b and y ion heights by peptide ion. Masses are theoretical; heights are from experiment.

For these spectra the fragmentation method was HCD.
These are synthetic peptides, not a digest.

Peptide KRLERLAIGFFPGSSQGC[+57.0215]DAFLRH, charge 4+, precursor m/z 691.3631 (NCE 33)
156.08 44 y1
285.20 2 b2
286.67 5 y4++
312.18 16 y2
322.19 7 y5++
342.22 2 b5++
379.70 3 y6++
425.26 18 y3
434.28 1 b7++
459.72 7 y7++
488.23 9 y8++
490.82 2 b8++
495.96 1 b13+++
519.33 7 b9++
527.33 2 b4
552.26 1 y9++
572.33 21 y4
592.87 39 b10++
595.77 3 y10++
615.68 4 b17+++
639.29 2 y11++
643.37 25 y5
666.40 100 b11++
714.93 3 b12++
716.33 3 y13++
743.44 43 b13++
758.39 22 y6
786.95 14 b14++
830.47 10 b15++
869.79 4 b23+++
894.50 7 b16++
918.43 8 y7
923.01 6 b17++
975.45 24 y8
1060.54 5 b19++
1103.51 3 y9
1190.54 1 y10

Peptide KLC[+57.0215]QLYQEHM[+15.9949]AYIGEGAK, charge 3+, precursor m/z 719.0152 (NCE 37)
147.11 86 y1
218.15 32 y2
242.19 16 b2
275.17 89 y3
404.21 19 y4
461.24 100 y5
546.76 11 y10++
574.32 49 y6
600.80 32 b9++
643.36 27 b5
674.31 24 b10++
675.31 11 y12++
709.83 24 b11++
737.38 43 y7
756.84 11 y13++
791.36 11 b12++
806.42 24 b6
808.42 65 y8
876.42 5 b14++
877.41 8 y15++
934.48 14 b7
955.46 19 y9
1063.52 32 b8
1092.51 16 y10
1200.58 8 b9
1221.56 11 y11
1349.62 5 y12
1512.68 5 y13

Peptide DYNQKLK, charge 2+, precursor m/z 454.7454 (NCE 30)
147.11 37 y1
260.20 19 y2
279.10 17 b2
315.70 7 y5++
388.29 18 y3
393.14 6 b3
397.23 41 y6++
516.35 20 y4
521.20 5 b4
630.39 100 y5
649.29 1 b5
762.38 14 b6
793.46 4 y6

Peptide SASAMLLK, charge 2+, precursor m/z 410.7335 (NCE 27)
147.11 7 y1
159.08 39 b2
246.11 3 b3
260.20 13 y2
331.70 1 y6++
373.28 8 y3
504.32 13 y4
575.36 15 y5
662.39 100 y6
733.43 9 y7

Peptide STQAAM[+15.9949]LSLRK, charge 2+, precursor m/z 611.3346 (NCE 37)
147.11 64 y1
189.09 53 b2
303.21 25 y2
317.15 42 b3
388.18 44 b4
416.30 24 y3
453.27 13 y8++
459.22 13 b5
503.33 100 y4
616.41 76 y5
763.45 36 y6
834.49 71 y7
905.52 87 y8
1033.58 20 y9

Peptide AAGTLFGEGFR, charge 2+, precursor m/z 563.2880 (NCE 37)
143.08 23 b2
175.12 12 y1
200.10 10 b3
283.14 16 y5++
301.15 8 b4
322.19 2 y2
379.21 24 y3
508.25 6 y4
565.27 61 y5
712.34 100 y6
825.43 38 y7
926.47 7 y8
983.49 29 y9
1054.53 2 y10

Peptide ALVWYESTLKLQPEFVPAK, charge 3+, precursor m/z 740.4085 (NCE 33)
147.11 12 y1
185.13 64 b2
218.15 7 y2
284.20 19 b3
315.20 100 y3
394.22 4 y7++
414.27 9 y4
470.28 7 b4
561.34 5 y5
578.84 3 y10++
633.34 2 b5
635.38 3 y11++
685.91 2 y12++
729.42 9 y13++
762.38 2 b6
787.43 33 y7
793.94 12 y14++
875.47 23 y15++
915.49 5 y8
968.51 12 y16++
1018.05 6 y17++
1028.58 14 y9
1156.67 6 y10
1269.76 3 y11